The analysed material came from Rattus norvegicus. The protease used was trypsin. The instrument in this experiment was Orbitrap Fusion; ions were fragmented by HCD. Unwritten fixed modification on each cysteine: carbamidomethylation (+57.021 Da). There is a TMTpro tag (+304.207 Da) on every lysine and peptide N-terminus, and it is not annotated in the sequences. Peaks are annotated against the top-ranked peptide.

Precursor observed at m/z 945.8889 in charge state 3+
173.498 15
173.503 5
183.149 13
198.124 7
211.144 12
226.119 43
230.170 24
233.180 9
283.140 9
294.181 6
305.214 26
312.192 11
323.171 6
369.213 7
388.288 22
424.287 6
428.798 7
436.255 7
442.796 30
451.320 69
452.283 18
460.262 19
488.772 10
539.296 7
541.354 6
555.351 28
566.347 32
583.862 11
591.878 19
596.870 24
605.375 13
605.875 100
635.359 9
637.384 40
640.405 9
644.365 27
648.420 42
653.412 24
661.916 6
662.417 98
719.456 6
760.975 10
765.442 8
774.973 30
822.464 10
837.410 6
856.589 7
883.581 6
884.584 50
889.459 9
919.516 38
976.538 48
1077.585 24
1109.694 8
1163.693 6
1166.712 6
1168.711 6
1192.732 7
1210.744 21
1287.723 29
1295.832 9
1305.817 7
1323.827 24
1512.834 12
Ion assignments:
451.32,y1
566.35,y2
637.38,y3
765.44,y4
822.46,y5
919.52,y6
460.26,y6(2+)
976.54,y7
488.77,y7(2+)
1077.59,y8
539.30,y8(2+)
1287.72,y10
644.37,y10(2+)
1512.83,y12
452.28,b1
884.58,b2
442.80,b2(2+)
1109.69,b4
555.35,b4(2+)
1210.74,b5
605.88,b5(2+)
1323.83,b6
662.42,b6(2+)
774.97,b8(2+)
635.36,y10-H2O(2+)
1192.73,b5-H2O
596.87,b5-H2O(2+)
1305.82,b6-H2O
653.41,b6-H2O(2+)
424.29,a1
856.59,a2
1295.83,a6
183.15,int IP-CO
198.12,int PQ-CO
211.14,int IP
226.12,int PQ
283.14,int PGQ
294.18,int TIP-H2O
312.19,int TIP
323.17,int PQP
369.21,int PLTG
436.26,int IPQP
305.21,whole tag
Possible peptides:
1. FKPQTIPQPLTGPGQADK	99%
Theoretical neutral mass: 2834.6476 Da
Precursor mass error: -1.0 ppm
Explained intensity: 81%
Bonds covered: 14 of 17
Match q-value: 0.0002
Source protein: Opioid growth factor receptor (Ogfr, Q9QXY4)
Species: Rattus norvegicus
Measured neutral mass: 2834.645 Da
Residues whose order the peaks leave open: P3-Q4, P7-Q8, P9-L10